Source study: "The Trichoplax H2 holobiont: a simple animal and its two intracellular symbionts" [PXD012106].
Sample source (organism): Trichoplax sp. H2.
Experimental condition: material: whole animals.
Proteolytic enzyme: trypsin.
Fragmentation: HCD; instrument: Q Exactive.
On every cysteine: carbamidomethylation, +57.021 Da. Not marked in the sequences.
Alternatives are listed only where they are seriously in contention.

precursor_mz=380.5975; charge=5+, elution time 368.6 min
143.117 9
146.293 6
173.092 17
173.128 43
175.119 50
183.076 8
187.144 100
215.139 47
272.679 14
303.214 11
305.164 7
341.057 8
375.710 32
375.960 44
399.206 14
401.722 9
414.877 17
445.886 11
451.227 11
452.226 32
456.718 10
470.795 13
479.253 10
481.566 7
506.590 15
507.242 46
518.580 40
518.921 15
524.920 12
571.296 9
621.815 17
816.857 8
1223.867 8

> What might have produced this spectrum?
TLLEAETKTDEHERAR, 0.99

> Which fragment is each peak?
y1 175.119
y6²⁺ 399.206
y7²⁺ 456.718
y8²⁺ 507.242
y10²⁺ 621.815
y10³⁺ 414.877
y12³⁺ 481.566
b2 215.139
a2 187.144

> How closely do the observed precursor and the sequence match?
The theoretical m/z is 380.5972, which gives an error of +0.9 ppm.

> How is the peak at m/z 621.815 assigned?
Peak at m/z 621.815, assigned y10²⁺: the last 10 residues (TKTDEHERAR), charge 2+.

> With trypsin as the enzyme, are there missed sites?
The sequence shows 2: after K8 and R14.